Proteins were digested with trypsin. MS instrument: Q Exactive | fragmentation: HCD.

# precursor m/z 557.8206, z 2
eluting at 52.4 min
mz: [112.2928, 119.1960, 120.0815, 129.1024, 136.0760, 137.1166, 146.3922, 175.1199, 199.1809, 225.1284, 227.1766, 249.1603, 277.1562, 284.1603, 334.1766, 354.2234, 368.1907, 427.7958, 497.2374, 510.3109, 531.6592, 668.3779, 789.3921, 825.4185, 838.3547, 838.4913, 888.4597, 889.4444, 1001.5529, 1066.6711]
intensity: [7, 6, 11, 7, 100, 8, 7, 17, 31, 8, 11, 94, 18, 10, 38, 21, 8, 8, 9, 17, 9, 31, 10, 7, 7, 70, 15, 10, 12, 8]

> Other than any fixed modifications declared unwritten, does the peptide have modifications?
Yes. Present: a heavy SILAC label on K11.

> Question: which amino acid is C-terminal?
Residue: lysine (K).

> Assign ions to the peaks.
y3 +AQK[Label:13C(6)15N(2)] 354.22; y5 +GV 510.31; y7 +GT 668.38; y9 +GL 838.49; y10 +Y 1001.55; b2 +LY 277.16; b3 +G 334.18; y1-18 137.12; a2 249.16; Imm-Y 136.08

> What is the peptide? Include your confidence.
LYGLGTGVAQK[Label:13C(6)15N(2)]
Est. probability: 99%